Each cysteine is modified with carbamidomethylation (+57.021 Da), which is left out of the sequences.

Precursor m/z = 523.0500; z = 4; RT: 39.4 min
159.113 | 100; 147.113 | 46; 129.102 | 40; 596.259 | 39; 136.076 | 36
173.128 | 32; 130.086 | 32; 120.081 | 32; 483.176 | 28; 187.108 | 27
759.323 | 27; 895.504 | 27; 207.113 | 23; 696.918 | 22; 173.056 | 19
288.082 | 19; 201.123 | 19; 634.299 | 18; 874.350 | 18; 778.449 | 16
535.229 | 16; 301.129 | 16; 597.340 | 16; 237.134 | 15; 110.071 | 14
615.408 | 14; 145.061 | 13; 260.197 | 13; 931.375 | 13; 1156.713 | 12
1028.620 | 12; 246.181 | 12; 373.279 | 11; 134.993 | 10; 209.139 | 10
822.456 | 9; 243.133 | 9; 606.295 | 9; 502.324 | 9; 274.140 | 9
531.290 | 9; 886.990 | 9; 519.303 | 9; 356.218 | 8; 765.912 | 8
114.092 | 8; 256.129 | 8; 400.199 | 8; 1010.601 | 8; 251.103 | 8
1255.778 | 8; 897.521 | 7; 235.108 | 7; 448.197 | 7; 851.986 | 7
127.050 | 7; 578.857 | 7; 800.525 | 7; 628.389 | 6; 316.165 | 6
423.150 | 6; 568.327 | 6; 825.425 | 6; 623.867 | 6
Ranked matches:
1. ISVSFYHVKNNGKIELIK [confident]
Monoisotopic mass: 2088.1732 Da | Error: -1.1 ppm | Matched intensity: 71% | Bonds covered: 14 of 17 | Observed mass: 2088.171 Da
What each peak is:
110.07 imm H
120.08 imm F
129.10 y1-H2O
130.09 y1-NH3
136.08 imm Y
147.11 y1
159.11 internal SV-CO
173.13 a2
187.11 internal SV
201.12 b2
207.11 internal SF-CO
209.14 internal HV-CO
235.11 internal SF
237.13 internal HV
243.13 internal IE
256.13 internal SVS-H2O
260.20 y2
274.14 internal SVS
301.13 internal YH
356.22 internal IEL
373.28 y3
400.20 internal YHV
448.20 internal FYH
502.32 y4
519.30 y13+++
531.29 b9++
535.23 internal SFYH
568.33 y14+++
578.86 y10++
597.34 y15+++
615.41 y5
628.39 y11++
696.92 y12++
778.45 y13++
800.53 y7
851.99 y14++
886.99 y15-NH3++
895.50 y15++
1010.60 y9-H2O
1028.62 y9
1156.71 y10
1255.78 y11

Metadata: Sample origin: Homo sapiens. Proteins were subjected to digestion with trypsin. The fragmentation method was HCD.